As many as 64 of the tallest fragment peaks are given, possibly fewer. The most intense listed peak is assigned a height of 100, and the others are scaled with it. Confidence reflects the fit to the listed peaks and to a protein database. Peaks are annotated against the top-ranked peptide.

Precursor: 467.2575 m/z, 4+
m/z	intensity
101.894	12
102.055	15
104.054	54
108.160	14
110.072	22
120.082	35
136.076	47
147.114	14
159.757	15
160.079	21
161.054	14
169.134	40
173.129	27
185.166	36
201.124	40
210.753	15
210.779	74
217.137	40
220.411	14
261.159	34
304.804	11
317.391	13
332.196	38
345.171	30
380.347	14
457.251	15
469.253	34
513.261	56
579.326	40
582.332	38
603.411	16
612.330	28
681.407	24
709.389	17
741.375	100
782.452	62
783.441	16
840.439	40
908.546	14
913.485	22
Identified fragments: y1 +K = 147.114; y3 +GG = 261.159; y4 +A = 332.196; y5 +H = 469.253; y6 +L = 582.332; y7 +V = 681.407; y8 +T = 782.452; y9 +M = 913.485; y9(2+) = 457.251; b3 +MGR = 345.171; b5 +PA = 513.261; b6 +V = 612.330; b7 +E = 741.375; b8 +V = 840.439; int. TV-CO = 173.129; int. TV = 201.124; imm(E) = 102.055; imm(M) = 104.054; imm(H) = 110.072
Putative IDs:
* MGRPAVEVIMTVLHAGGK (very high)
Elemental formula: C81H140N24O22S2 | Theoretical neutral mass: 1865.0015 Da | Precursor mass error: -0.3 ppm | Explained intensity: 57% | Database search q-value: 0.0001 | From protein: DNA gyrase subunit B (gyrB, P05652) | Residues: 88-105

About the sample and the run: Taxonomy: Bacillus subtilis subsp. subtilis str. 168. Sample conditions: strain: 168. The digesting enzyme was trypsin. Data acquired on Q Exactive.